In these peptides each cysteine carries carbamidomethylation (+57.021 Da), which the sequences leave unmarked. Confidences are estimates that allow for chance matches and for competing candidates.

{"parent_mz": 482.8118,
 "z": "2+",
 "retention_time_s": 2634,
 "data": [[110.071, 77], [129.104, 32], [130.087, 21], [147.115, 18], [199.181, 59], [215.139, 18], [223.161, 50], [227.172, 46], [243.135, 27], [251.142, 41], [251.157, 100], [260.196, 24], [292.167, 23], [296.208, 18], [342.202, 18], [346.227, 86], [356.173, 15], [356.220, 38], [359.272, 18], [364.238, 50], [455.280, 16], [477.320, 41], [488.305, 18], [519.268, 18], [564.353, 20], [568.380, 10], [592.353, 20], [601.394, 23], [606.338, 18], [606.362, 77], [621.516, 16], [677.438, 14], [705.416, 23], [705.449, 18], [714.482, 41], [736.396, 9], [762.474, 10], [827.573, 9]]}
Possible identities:
1) HLLIEVIK 0.99
Chemical formula: C46H81N11O11; Precursor mass error: -2.7 ppm; Share of listed intensity explained: 57%; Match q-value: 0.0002; Neutral mass: 963.609 Da; Order not fixed by the main ion series: none
Annotation: 346.227 b3-H2O, 110.071 immonium H, 606.362 b5, 364.238 b3, 477.320 b4, 714.482 y6, 356.220 int. LIE, 129.104 y1-H2O, 243.135 int. IE, 260.196 y2, 705.416 b6, 601.394 y5, 130.087 y1-NH3, 147.115 y1, 215.139 int. IE-CO, 342.202 int. IEV, 359.272 y3, 488.305 y4, 677.438 a6, 827.573 y7

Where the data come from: Sample origin: Mus musculus. Experimental condition: material: testis; genotype: pAcr-EGFP transgenic; extract: anti-GFP immunoprecipitation. Enzymatic digestion was performed using trypsin. The instrument in this experiment was TripleTOF 5600.